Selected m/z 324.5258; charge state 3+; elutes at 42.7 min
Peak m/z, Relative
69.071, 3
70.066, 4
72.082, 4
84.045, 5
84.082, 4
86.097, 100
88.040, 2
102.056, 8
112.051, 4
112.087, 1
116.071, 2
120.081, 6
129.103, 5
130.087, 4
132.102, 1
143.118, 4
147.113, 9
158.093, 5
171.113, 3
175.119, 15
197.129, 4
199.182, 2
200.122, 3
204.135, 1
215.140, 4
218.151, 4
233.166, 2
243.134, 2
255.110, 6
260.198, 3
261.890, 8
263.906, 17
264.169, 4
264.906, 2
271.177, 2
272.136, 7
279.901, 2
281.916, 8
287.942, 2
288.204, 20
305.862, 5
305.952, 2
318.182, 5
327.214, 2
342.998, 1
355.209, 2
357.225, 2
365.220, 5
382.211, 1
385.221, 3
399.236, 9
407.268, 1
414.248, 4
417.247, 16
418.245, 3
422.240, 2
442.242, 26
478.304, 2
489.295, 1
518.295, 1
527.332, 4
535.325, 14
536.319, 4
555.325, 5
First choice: DRLGLEIR (0.99)
PTMs: none; Molecular formula: C41H74N14O13; Monoisotopic mass: 970.5560 Da; Error: -0.4 ppm; Matched intensity: 63%; Bond coverage: 6 of 7; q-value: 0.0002; From protein: Kinetochore protein Spc25 (SPC25, Q9HBM1); Taxon: Homo sapiens; Neutral mass: 970.556 Da
Annotation:
* 84.045 = immonium E-18
* 86.097 = immonium L/I
* 88.040 = a1
* 102.056 = immonium E
* 112.087 = immonium R-17
* 143.118 = internal LG-28
* 158.093 = y1-17
* 171.113 = internal LG
* 175.119 = y1
* 200.122 = y3-18(2+)
* 215.140 = internal LE-28
* 243.134 = internal LE
* 255.110 = b2-17
* 271.177 = y2-17
* 272.136 = b2
* 288.204 = y2
* 327.214 = internal RLG
* 357.225 = a3
* 385.221 = b3
* 399.236 = y3-18
* 414.248 = a4
* 417.247 = y3
* 442.242 = b4
* 527.332 = a5
* 555.325 = b5

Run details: The sample comes from Homo sapiens. The peptides come from proteins digested with trypsin. Fragmentation method: HCD.